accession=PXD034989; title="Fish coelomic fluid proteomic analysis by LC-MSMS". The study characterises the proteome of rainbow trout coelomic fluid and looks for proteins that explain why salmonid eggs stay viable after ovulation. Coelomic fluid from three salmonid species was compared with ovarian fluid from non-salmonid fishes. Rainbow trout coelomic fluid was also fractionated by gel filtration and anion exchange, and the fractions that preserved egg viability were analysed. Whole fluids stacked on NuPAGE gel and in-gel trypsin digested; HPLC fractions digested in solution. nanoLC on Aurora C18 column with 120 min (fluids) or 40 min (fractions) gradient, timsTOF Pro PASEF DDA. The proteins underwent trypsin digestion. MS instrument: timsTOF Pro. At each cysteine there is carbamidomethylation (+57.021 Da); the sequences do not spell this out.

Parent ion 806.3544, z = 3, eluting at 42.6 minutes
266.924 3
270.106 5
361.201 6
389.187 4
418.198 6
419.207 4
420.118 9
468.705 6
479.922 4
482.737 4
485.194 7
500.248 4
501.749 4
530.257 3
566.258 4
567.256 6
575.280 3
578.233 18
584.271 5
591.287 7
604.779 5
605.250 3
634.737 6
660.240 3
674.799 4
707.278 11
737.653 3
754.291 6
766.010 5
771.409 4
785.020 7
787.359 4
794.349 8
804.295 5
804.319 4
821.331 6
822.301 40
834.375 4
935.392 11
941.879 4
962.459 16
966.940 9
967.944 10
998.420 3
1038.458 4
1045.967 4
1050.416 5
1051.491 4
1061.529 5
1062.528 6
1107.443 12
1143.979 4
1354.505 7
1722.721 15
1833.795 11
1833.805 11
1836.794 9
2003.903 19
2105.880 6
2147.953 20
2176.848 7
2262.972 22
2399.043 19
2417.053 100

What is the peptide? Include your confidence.
GPDGSAVIITHCNM[Oxidation]NENTEWR, very high

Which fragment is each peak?
270.106	b3
361.201	y2
485.194	b6
566.258	b7-H2O
584.271	b7
591.287	y4
604.779	b12^2+
605.250	y9^2+
785.020	precursor-CH4SO^3+
804.319	y12^2+
834.375	y6
966.940	y15^2+
1045.967	y17^2+
1833.805	y14
2003.903	y16
2147.953	y18
2262.972	y19
2417.053	precursor

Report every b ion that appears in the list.
b3, b6, b7 and b12.

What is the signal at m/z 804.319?
Ion y12^2+ is the peak at m/z 804.319: the last 12 residues (THCNMNENTEWR), charge 2+.

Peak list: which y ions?
y2, y4, y6, y9, y12, y14, y15, y16, y17, y18 and y19.